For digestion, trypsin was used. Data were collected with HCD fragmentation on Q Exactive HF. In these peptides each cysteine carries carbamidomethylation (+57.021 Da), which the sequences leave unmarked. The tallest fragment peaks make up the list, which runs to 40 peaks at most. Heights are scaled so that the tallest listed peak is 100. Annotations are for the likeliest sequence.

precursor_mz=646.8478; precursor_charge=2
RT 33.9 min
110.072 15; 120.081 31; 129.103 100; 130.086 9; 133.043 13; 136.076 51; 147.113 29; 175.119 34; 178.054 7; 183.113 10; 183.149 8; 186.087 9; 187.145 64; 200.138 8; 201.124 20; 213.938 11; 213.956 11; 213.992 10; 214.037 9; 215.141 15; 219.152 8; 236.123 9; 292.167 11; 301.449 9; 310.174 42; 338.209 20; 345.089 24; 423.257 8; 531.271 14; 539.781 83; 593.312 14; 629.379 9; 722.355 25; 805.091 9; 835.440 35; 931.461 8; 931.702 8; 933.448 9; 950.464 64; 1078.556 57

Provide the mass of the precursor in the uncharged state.
First m/z − 1.00728, then × 2: 1291.681 Da.

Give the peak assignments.
y1 175.119
y5 593.312
y6 722.355
y7 835.440
y8 950.464
y9 1078.556
y9^2 539.781
b2 215.141
y8-NH3 933.448
y9-NH3^2 531.271
a2 187.145
int(TV-H2O) 183.113
int(TV) 201.124

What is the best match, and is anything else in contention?
* TIKDLEMTVSR (99%)

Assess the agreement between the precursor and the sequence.
The mass error is +0.4 ppm, as the calculated m/z is 646.8476.

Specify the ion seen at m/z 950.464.
m/z 950.464 is assigned as y8, that is, the last 8 residues (DLEMTVSR), charge 1+.

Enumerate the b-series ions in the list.
b2.

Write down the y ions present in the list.
y1, y5, y6, y7, y8 and y9.